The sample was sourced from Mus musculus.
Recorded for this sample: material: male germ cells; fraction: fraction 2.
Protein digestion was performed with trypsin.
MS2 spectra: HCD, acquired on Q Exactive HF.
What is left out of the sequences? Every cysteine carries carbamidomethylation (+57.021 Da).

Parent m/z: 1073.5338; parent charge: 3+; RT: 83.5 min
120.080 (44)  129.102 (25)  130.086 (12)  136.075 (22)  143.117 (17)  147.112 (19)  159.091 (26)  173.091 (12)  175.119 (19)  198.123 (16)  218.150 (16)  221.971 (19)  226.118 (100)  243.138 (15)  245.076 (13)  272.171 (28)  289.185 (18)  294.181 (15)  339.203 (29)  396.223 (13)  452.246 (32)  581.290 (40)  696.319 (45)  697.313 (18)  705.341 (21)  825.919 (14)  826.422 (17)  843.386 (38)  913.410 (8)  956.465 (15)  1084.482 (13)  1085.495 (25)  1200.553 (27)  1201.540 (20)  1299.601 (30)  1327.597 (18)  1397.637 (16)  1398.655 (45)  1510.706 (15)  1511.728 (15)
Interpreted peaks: 147.112 [y1 +K], 218.150 [y2 +A], 289.185 [y3 +A], 452.246 [y4 +Y], 581.290 [y5 +E], 696.319 [y6 +N(deam)], 843.386 [y7 +F], 956.465 [y8 +I], 1085.495 [y9 +E], 1200.553 [y10 +D], 1299.601 [y11 +V], 1398.655 [y12 +V], 396.223 [b4], 129.102 [y1-H2O], 130.086 [y1-NH3], 143.117 [a2], 198.123 [PQ-CO internal], 226.118 [PQ internal], 245.076 [DE internal], 339.203 [LPQ internal], 120.080 [immonium F], 136.075 [immonium Y]
Candidate peptides:
- GLPQLGTLGAGNHYAEIQVVDEIFN(deam)EYAAK | fairly high, 90%
Modified residues: deamidation on N25; Formula: C145H220N36O47; Mass error: -4.2 ppm; Cleavages seen: 13 of 29; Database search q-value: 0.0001; Protein: RNA-splicing ligase RtcB homolog (Rtcb, Q99LF4); Position in protein: 215-244; Precursor neutral mass: 3217.580 Da